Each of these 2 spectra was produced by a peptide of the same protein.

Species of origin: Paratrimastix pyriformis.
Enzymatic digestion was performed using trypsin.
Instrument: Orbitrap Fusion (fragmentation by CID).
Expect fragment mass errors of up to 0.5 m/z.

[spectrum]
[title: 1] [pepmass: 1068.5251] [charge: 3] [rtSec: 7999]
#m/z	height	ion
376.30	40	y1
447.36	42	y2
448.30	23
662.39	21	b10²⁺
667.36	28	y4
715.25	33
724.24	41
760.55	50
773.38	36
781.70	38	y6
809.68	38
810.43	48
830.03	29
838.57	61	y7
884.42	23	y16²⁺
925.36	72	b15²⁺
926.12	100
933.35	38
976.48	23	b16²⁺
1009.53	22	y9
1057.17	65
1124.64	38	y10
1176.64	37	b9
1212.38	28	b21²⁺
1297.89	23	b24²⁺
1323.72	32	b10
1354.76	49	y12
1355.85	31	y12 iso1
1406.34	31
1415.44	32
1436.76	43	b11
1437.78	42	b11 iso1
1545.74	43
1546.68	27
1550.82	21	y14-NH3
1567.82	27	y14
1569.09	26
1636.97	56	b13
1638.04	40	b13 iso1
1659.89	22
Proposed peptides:
  [+229.1629]-DQIESMGGEFLTVNVTEDGNGGGGYAK[+229.1629] (prob. 0.99)

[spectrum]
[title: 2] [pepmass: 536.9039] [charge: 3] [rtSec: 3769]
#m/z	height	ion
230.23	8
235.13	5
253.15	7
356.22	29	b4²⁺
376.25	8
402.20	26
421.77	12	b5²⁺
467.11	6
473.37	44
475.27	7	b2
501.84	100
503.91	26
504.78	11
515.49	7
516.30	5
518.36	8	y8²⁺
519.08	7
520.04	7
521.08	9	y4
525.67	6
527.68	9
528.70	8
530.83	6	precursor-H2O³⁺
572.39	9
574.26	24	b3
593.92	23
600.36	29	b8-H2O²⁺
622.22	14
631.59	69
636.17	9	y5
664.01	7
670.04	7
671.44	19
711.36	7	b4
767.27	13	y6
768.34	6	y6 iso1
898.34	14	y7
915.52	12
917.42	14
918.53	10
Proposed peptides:
  [+229.1629]-NMVHMMDEC[+57.0215]GR (prob. 0.99)

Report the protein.
NAD(P) transhydrogenase, mitochondrial (PAPYR_8461, B0F474).

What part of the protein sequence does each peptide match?
DQIESMGGEFLTVNVTEDGNGGGGYAK (743-769), NMVHMMDECGR (871-881).

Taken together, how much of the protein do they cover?
The coverage comes to 38 of 1151 residues, or 3%.